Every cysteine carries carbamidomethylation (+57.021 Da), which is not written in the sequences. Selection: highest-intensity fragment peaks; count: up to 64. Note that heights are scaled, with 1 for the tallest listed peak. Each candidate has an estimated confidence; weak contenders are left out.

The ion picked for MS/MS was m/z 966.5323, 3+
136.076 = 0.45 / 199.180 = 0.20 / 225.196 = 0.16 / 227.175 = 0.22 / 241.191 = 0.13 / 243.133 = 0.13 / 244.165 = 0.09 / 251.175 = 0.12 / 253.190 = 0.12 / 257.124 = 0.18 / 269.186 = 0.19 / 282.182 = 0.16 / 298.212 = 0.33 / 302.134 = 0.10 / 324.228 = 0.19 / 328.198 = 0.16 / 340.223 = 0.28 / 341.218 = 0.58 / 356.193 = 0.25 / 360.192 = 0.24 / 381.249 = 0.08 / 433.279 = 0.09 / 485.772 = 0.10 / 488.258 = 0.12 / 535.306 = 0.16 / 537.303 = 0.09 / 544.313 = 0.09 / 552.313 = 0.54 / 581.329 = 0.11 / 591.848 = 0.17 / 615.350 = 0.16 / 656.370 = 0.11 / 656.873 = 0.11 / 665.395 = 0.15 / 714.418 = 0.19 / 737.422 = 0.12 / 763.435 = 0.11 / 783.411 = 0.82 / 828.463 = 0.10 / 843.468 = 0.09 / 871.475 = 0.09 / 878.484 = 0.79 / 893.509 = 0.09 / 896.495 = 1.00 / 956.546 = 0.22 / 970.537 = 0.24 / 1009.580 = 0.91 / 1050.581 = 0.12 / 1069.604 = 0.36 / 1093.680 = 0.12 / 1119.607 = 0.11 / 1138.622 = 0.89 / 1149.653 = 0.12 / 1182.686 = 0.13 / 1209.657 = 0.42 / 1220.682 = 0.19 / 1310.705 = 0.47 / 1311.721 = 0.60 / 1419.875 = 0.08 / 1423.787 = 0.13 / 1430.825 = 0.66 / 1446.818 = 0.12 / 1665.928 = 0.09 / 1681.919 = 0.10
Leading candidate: VGAGAPVYLAAVLEYLTAEILE[Dehydrated]LAGNAAR
Match confidence: 0.85
Mods: dehydration on E22; Monoisotopic mass: 2896.5698 Da; Precursor mass error: +1.8 ppm; Explained intensity: 61%; Bonds covered: 15 of 28
Peak identities: immonium Y = 136.076 | IL-CO internal = 199.180 | IL internal = 227.175 | LE internal = 243.133 | NAA internal = 257.124 | TAE internal = 302.134 | a5 = 328.198 | b5 = 356.193 | PVY internal = 360.192 | y5 = 488.258 | PVYLA internal = 544.313 | b7 = 552.313 | PVYLAA internal = 615.350 | y8 = 783.411 | b9 = 828.463 | y9-H2O = 878.484 | y9 = 896.495 | b11 = 970.537 | y10 = 1009.580 | b12 = 1069.604 | y11 = 1138.622 | b13 = 1182.686 | y12 = 1209.657 | y13 = 1310.705 | b14 = 1311.721 | y14 = 1423.787

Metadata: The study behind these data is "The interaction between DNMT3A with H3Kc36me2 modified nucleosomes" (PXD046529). The sample was prepared from Homo sapiens. Cross-linking mass spectrometry of recombinant DNMT3A1 (residues 1-427) bound to H3Kc36me2-modified nucleosomes, to map the interfaces between the methyltransferase and the nucleosome. All runs come from one cross-linked complex and are repeat injections or replicates, with no condition groups. The protease here was trypsin. Instrument | Orbitrap Fusion Lumos.